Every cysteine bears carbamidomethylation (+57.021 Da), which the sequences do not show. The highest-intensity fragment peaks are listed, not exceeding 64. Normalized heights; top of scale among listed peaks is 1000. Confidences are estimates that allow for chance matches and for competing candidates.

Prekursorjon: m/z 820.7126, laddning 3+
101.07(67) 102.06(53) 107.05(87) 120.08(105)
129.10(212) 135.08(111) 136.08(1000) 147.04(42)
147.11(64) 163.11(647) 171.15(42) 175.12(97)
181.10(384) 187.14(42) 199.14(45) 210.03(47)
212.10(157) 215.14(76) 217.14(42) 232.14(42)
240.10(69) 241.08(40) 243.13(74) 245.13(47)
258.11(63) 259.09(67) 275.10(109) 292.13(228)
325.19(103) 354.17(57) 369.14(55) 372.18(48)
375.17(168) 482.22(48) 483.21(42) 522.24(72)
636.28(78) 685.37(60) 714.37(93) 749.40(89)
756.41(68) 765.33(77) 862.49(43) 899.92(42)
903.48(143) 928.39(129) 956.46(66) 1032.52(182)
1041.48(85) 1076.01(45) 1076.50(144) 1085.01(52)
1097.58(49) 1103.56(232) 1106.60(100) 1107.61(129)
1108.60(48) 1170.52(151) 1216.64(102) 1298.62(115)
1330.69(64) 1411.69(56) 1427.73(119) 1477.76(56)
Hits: unassigned
Neutral mass: 2459.116 Da

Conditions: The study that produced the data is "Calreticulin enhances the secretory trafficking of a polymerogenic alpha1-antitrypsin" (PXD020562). Sample source (organism): Homo sapiens. Sample conditions: strain: Huh7.5; material: hepatoma cells; treatment: transfected with eYFP-ATZ; extract: GFP-Trap pull-down of eYFP-ATZ. Proteolytic enzyme: trypsin. Ion dissociation was performed by HCD.